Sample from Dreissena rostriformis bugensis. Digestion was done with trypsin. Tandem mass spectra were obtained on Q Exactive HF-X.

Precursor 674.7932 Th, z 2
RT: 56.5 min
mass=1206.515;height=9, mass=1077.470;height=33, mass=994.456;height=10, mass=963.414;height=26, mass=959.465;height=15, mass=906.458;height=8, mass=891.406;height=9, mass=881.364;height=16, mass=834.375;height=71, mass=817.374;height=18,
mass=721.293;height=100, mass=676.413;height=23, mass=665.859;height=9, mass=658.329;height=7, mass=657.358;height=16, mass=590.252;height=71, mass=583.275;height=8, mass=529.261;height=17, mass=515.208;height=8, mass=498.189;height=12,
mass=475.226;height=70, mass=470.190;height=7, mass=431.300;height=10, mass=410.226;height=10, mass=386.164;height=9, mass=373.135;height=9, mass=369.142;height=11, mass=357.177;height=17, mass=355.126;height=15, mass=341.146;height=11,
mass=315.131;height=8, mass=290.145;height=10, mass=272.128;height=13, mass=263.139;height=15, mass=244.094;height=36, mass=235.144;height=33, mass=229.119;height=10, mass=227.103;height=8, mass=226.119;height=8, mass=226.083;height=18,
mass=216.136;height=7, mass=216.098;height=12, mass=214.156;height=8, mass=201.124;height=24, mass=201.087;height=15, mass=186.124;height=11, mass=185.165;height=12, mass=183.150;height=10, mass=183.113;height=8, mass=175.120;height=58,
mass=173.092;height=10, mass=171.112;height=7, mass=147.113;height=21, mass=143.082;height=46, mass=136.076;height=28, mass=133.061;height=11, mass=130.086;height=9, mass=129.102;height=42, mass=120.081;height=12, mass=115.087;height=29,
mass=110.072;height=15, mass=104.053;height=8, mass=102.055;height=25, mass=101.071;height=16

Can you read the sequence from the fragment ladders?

Charge 2+ and m/z 674.7932 put the neutral mass of the precursor at 1347.572 Da.

y ladder as read from the C-terminus, with water plus a proton (19.018) as the base:
y1 175.120: +156.102 = R
y2 290.145: +115.025 = D
y4 475.226: +185.081 = possibly A + N, or G + Q (order not shown)
y5 590.252: +115.026 = D
y6 721.293: +131.041 = M
y7 834.375: +113.082 = L/I
y8 963.414: +129.039 = E
y9 1077.470: +114.056 = N
y10 1206.515: +129.045 = E
MH+ - last y ion: 142.06 = possibly A + A

b series, N-terminal end first, starting from the mass of a proton (1.007):
b2 143.082: +142.075 = possibly A + A
b3 272.128: +129.046 = E
b4 386.164: +114.036 = N
b5 515.208: +129.044 = E

Combined: {142.075}ENELMD{185.081}DR. These steps give only the mass of each gap. Read L as L or I.

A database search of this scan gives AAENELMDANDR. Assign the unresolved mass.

Gap 142.075 -> AA (142.074)
Gap 185.081 -> AN (185.080)
Peptide mass: 1347.572 Da (calculated).

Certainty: almost certain, 99%
Fragment matches:
y1: 175.120
y2: 290.145
y4: 475.226
y5: 590.252
y6: 721.293
y7: 834.375
y8: 963.414
y9: 1077.470
y10: 1206.515
b2: 143.082
b3: 272.128
b4: 386.164
b5: 515.208
b4-NH3: 369.142
b5-NH3: 498.189
a2: 115.087
int. AE-CO: 173.092
int. AE: 201.087
int. EN-CO: 216.098
int. EN-H2O: 226.083
int. EN: 244.094
int. AEN: 315.131
int. ENE-H2O: 355.126
int. NEL: 357.177
int. ENE: 373.135
E immonium: 102.055
M immonium: 104.053